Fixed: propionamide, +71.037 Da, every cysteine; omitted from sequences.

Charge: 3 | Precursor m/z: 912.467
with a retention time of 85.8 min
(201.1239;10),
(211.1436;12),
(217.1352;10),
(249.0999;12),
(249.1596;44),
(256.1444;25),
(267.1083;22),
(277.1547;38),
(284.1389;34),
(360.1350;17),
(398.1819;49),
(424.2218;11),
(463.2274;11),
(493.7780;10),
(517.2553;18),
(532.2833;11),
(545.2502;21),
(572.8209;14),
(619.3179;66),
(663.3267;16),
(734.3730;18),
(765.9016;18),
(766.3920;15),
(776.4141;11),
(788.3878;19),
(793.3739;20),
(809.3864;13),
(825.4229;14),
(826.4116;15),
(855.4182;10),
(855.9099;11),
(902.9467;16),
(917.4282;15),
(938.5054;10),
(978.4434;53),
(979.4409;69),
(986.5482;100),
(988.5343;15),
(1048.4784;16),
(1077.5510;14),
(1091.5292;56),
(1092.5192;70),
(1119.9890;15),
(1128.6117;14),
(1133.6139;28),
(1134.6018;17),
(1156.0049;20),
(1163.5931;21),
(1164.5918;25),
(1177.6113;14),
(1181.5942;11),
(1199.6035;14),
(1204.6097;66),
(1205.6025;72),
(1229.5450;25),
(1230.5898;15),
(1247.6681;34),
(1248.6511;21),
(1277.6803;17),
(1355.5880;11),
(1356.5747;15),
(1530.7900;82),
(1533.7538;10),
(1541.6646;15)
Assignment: HEPVGVCGQIIPWNFPLLMQAWK with an M+1 precursor
ID confidence: 80%
Other contenders: HEPVGVCGQ[+0.9840]IIPWNFPLLMQAWK, probability 5%
Source protein: Aldehyde dehydrogenase, mitochondrial (ALDH2, P20000)
Location: 176-198
Taxon: Bos taurus
Ions assigned, assuming the first: 249.10 (b2-H2O) | 267.11 (b2) | 360.14 (internal CGQ) | 398.18 (internal PWN) | 463.23 (b4) | 493.78 (y8²⁺) | 532.28 (y4) | 545.25 (internal PWNF) | 619.32 (b6) | 663.33 (y5) | 765.90 (y12²⁺) | 776.41 (y6) | 978.44 (b9) | 979.44 (b9 M+1) | 986.55 (y8) | 1091.53 (b10) | 1133.61 (y9) | 1177.61 (y20-NH3²⁺) | 1204.61 (b11) | 1205.60 (b11 M+1) | 1247.67 (y10) | 1530.79 (y12)

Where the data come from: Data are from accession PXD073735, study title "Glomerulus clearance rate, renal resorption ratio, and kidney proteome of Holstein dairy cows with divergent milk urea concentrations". This sample is of Bos taurus origin. The sample: strain: German Holstein; material: kidney cortex and medulla; medium: total mixed ration, 15% crude protein. The peptides result from digestion with trypsin. Instrument of acquisition: Q Exactive HF.